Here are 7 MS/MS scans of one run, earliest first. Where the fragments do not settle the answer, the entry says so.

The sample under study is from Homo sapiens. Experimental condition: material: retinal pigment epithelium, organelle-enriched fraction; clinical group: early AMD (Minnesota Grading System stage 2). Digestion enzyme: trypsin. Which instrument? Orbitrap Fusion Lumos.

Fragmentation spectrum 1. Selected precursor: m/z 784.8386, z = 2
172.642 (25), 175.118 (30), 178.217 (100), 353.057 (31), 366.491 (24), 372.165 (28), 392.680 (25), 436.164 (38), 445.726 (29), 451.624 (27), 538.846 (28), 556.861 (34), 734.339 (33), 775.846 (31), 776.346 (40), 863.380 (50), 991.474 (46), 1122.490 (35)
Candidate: ESTEMKEETAEER (fairly high, 90%)
Chemical formula: C61H101N17O29S; Backbone bonds with an ion: 5 of 12; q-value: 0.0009; Source protein: E3 ubiquitin-protein ligase RNF123 (RNF123, Q5XPI4); Protein positions: 468-480; Order taken from the database: E1-E4, E8-E12
Peak assignments: 175.118 y1, 734.339 y6, 775.846 p-18(2+), 776.346 p-17(2+), 863.380 y7, 991.474 y8, 1122.490 y9

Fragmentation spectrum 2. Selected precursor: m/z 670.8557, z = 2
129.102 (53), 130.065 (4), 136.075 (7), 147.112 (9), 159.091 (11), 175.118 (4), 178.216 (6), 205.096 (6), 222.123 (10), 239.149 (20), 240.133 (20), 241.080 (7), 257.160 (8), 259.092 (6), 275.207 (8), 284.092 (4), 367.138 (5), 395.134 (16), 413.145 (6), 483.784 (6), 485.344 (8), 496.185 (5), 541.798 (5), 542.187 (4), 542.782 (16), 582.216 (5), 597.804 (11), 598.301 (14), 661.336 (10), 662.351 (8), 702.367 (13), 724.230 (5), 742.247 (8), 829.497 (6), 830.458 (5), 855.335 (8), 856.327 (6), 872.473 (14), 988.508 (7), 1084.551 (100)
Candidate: KQPDAVHNIYR (fairly high, 90%)
Chemical formula: C59H93N19O17; Backbone bonds with an ion: 4 of 10; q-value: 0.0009; Source protein: Oxysterol-binding protein-related protein 1 (OSBPL1A, Q9BXW6); Protein positions: 268-278; Order taken from the database: K1-Q2, P3-D4, A5-V6, H7-Y10
Peak assignments: 136.075 imm. Y, 175.118 y1, 239.149 b2-18, 240.133 b2-17, 257.160 b2, 542.782 y9(2+), 597.804 y10-18(2+), 598.301 y10-17(2+), 662.351 p-17(2+), 702.367 y5, 872.473 y7, 1084.551 y9

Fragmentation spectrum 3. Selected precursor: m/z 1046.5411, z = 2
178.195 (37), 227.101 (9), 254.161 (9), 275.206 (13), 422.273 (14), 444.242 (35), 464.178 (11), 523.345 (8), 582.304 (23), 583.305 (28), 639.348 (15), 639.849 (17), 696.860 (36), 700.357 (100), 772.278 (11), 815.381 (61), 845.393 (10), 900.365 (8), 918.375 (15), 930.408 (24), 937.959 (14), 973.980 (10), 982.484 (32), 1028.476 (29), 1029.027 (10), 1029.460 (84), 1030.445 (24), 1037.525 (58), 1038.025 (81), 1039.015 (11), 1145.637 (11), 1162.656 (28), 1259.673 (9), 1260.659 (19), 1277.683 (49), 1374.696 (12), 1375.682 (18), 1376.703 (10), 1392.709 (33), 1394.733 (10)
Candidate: RPLRPQVVTDDDGQAPEAK (fairly high, 90%)
Chemical formula: C88H146N28O31; Backbone bonds with an ion: 7 of 18; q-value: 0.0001; Source protein: Adipocyte plasma membrane-associated protein (APMAP, Q9HDC9); Protein positions: 11-29; Order taken from the database: R1-P2, L3-R4, P5-D10, G13-A15, P16-E17, A18-K19
Peak assignments: 227.101 internal PE, 254.161 b2, 444.242 y4, 523.345 b4, 639.348 b11(2+), 639.849 b11(2+) 13C, 696.860 b12(2+), 700.357 y7, 815.381 y8, 930.408 y9, 937.959 b17(2+), 1037.525 p-18(2+), 1038.025 p-17(2+), 1145.637 b10-17, 1162.656 b10, 1259.673 b11-18, 1260.659 b11-17, 1277.683 b11, 1374.696 b12-18, 1375.682 b12-17, 1392.709 b12

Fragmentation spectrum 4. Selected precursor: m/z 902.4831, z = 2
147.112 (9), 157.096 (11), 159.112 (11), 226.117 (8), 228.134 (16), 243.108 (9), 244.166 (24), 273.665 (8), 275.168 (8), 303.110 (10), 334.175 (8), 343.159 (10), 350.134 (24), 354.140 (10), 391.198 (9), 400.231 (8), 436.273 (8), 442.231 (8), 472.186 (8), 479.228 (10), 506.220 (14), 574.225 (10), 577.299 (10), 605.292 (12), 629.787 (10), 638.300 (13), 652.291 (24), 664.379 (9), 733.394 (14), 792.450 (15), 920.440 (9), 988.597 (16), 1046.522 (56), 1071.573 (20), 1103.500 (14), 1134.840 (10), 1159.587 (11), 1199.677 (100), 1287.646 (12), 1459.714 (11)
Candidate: GVAYDVPNPVFLEQKK (high, 99%)
Chemical formula: C84H130N20O24; Backbone bonds with an ion: 9 of 15; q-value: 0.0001; Source protein: Lanosterol 14-alpha demethylase (CYP51A1, Q16850); Protein positions: 148-163; Order taken from the database: G1-V2, P7-N8, P9-V10, L12-K15
Peak assignments: 147.112 y1, 157.096 b2, 228.134 b3, 334.175 internal VAY, 350.134 internal AYD, 391.198 b4, 506.220 b5, 577.299 a6, 605.292 b6, 792.450 y6, 988.597 y8, 1159.587 b11, 1199.677 y10

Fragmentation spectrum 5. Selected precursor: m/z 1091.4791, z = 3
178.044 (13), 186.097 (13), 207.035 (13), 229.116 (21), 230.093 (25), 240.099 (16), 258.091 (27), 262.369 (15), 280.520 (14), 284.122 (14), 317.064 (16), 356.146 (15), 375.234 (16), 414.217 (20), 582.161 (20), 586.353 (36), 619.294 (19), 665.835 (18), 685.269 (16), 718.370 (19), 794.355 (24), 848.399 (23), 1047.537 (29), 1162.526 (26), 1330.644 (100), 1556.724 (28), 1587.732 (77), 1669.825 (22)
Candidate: EEVEPEEAEEGISEQPC(+57.02)PADTEVVEDSLR (low, 60%)
Peak assignments: 229.116 internal EV, 230.093 internal PC(+57.02)-28, 258.091 internal PC(+57.02), 284.122 internal PAD, 356.146 internal EPE, 375.234 y3, 619.294 y5, 665.835 y12(2+), 685.269 internal PEEAEE, 718.370 y6, 794.355 y14(2+), 1047.537 y9, 1330.644 y12, 1587.732 y14

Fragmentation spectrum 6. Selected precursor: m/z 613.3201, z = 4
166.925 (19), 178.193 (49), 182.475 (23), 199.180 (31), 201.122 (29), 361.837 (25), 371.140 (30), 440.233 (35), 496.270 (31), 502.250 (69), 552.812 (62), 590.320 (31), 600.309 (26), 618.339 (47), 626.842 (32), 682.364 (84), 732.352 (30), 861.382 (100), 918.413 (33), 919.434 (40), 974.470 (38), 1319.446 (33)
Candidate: IC(+57.02)KPLHELIMQLLEETPEEK (fairly high, 90%)
Chemical formula: C108H180N26O34S2; Backbone bonds with an ion: 8 of 19; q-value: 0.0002; Source protein: Platelet-activating factor acetylhydrolase IB subunit alpha2 (PAFAH1B2, P68402); Protein positions: 205-224; Order taken from the database: I1-L8, E15-T16, P17-K20
Peak assignments: 496.270 b8(2+), 502.250 y4, 552.812 b9(2+), 618.339 b10(2+), 682.364 b11(2+), 732.352 y6, 861.382 y7, 974.470 y8

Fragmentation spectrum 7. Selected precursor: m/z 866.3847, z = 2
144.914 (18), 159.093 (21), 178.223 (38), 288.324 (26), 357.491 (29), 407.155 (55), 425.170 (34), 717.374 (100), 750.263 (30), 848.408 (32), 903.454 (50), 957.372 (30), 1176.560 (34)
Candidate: (-17.03)-QEPSMSWWPVSSAEK (fairly high, 90%)
Chemical formula: C78H110N18O25S; Backbone bonds with an ion: 4 of 14; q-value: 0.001; Source protein: Integrin alpha-7 (ITGA7, Q13683); Protein positions: 972-986; Order taken from the database: Q1-S4, S6-W7, P9-K15
Peak assignments: 159.093 imm. W, 407.155 b4-18, 425.170 b4, 717.374 y7, 903.454 y8, 1176.560 y10